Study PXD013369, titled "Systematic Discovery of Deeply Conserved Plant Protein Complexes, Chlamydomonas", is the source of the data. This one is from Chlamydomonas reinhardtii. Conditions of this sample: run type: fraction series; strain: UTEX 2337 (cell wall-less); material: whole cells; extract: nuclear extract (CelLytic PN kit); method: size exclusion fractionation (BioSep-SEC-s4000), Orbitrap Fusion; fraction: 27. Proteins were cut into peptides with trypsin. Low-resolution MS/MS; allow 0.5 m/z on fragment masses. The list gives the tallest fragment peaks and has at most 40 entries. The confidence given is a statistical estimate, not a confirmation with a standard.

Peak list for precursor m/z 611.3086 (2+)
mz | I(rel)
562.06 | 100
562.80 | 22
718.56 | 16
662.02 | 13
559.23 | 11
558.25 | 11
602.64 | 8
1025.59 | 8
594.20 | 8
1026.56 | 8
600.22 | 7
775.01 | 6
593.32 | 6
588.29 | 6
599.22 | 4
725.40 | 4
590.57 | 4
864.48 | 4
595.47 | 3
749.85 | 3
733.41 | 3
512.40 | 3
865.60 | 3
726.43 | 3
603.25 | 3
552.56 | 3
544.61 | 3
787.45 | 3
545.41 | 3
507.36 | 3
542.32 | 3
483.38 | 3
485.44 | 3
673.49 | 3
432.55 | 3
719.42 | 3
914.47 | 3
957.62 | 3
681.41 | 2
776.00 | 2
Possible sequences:
  VPGGWMLNGYK	90%
Formula: C57H84N14O14S
Calculated monoisotopic mass: 1220.6012 Da
Bonds covered: 3 of 10
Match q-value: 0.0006
Organism: Chlamydomonas reinhardtii
Observed mass: 1220.603 Da
Assignments: 725.40 is y6 | 1025.59 is y9 | 562.06 is y10^2 | 602.64 is parent-18^2